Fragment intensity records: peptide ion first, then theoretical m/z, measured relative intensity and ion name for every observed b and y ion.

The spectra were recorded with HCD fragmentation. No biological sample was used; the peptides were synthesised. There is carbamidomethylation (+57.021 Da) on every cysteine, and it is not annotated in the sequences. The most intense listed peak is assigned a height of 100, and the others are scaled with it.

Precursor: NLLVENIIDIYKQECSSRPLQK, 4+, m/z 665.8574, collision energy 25
147.113	1	y1
228.134	36	b2
341.218	27	b3
440.287	5	b4
546.287	1	y13 3+
552.777	2	y9 2+
569.329	4	b5
616.806	2	y10 2+
622.324	3	y15 3+
660.019	5	y16 3+
698.033	12	y17 3+
741.048	37	y18 3+
762.385	5	y12 2+
774.070	81	y19 3+
811.765	100	y20 3+
818.927	4	y13 2+
849.460	3	y21 3+
876.441	13	y14 2+
932.983	17	y15 2+
989.525	3	y16 2+
1046.546	6	y17 2+
1111.068	9	y18 2+

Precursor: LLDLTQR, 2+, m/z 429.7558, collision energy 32
175.119	7	y1
227.175	8	b2
259.158	1	y4 2+
303.178	2	y2
342.202	6	b3
404.225	12	y3
517.309	32	y4
632.336	100	y5
745.420	25	y6

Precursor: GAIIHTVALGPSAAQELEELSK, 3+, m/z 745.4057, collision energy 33
129.066	5	b2
147.113	31	y1
234.145	67	y2
242.150	36	b3
347.229	38	y3
355.234	6	b4
438.769	4	b9 2+
467.279	11	b10 2+
476.271	79	y4
488.253	10	y8 2+
492.293	30	b5
515.806	6	b11 2+
559.322	14	b12 2+
593.341	34	b6
594.840	8	b13 2+
605.314	51	y5
630.359	6	b14 2+
651.333	42	y12 2+
679.844	9	y13 2+
692.409	44	b7
694.388	4	b15 2+
718.398	65	y6
758.910	7	b16 2+
763.446	100	b8
821.438	16	y16 2+
847.441	65	y7
876.530	91	b9
933.552	84	b10
975.499	58	y8
1046.536	60	y9
1117.573	23	y10
1204.606	23	y11
1259.711	10	b14
1301.658	12	y12
1358.680	6	y13

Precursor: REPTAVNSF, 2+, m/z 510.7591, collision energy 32
166.086	61	y1
253.118	46	y2
286.151	10	b2
428.220	14	b8 2+
466.230	5	y4
484.251	11	b4
555.289	100	b5
654.357	96	b6
768.400	74	b7
855.432	19	b8

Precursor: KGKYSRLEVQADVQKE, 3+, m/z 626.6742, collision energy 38
148.060	9	y1
186.124	10	b2
276.155	46	y2
314.219	5	b3
360.711	2	b6 2+
404.214	4	y3
477.282	2	b4
481.775	8	b8 2+
503.282	4	y4
531.309	13	b9 2+
595.338	22	b10 2+
618.309	2	y5
630.857	13	b11 2+
688.370	100	b12 2+
720.415	4	b6
737.904	22	b13 2+
782.902	3	y13 2+
801.934	7	b14 2+
817.405	2	y7
875.460	5	y15 2+
916.473	2	y8
962.542	7	b8
1061.610	10	b9
1189.669	2	b10
1375.733	13	b12
1474.801	6	b13

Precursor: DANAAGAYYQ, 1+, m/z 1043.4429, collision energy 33
147.076	59	y1
187.071	12	b2
301.114	54	b3
310.140	100	y2
372.151	66	b4
443.188	21	b5
473.203	13	y3
500.210	34	b6
571.247	51	b7
734.310	13	b8
743.336	1	y7
897.374	2	b9

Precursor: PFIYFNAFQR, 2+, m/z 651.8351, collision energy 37
175.119	15	y1
245.128	100	b2
303.178	4	y2
358.213	16	b3
450.246	7	y3
521.276	12	b4
521.283	12	y4
635.326	22	y5
782.387	48	b6
782.394	48	y6
945.458	93	y7
1058.542	66	y8
1205.610	30	y9

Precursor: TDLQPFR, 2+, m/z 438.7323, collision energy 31
175.119	15	y1
217.082	34	b2
322.187	4	y2
330.166	10	b3
330.695	1	y5 2+
419.240	100	y3
458.225	2	b4
547.299	30	y4
660.383	43	y5
775.410	13	y6